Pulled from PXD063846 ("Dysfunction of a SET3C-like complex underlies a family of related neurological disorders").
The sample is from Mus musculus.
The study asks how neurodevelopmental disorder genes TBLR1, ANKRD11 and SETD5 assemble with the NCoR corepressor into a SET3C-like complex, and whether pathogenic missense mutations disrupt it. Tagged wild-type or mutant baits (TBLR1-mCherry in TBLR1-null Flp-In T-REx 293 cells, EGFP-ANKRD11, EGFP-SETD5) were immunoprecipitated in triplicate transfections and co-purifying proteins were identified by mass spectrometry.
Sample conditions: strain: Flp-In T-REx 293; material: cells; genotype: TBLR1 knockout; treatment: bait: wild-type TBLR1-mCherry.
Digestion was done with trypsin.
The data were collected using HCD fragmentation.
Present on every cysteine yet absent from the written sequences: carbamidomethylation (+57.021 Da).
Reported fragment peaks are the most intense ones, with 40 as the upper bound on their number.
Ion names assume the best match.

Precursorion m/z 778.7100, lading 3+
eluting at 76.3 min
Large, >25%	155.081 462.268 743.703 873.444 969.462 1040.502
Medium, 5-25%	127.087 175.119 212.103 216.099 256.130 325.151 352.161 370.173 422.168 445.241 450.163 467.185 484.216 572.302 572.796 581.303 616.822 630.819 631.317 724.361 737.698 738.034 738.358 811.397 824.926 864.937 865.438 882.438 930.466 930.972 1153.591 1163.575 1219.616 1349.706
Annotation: y1 (175.12), y4 (462.27), y6 (724.36), y7 (811.40), y8 (882.44), y9 (969.46), y10 (1040.50), y11 (1153.59), b2 (155.08), b3 (212.10), y4-NH3 (445.24), a2 (127.09), internal-TN (216.10), internal-PGT (256.13), internal-PGTN (370.17), internal-PGTNN (484.22)
Rank 1: GPGTNNPNANLMLASASFDSTVR
Reliability: fairly high
PTMs: none | Calculated monoisotopic mass: 2333.1070 Da | Cleavages seen: 10 of 22 | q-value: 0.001 | From protein: F-box-like/WD repeat-containing protein TBL1XR1 (Tbl1xr1, Q8BHJ5) | Species: Mus musculus | Measured neutral mass: 2333.108 Da | Peptide ends: one end was not made by the enzyme | Order taken from the database: G1-P2, T4-M12, F18-D19, S20-V22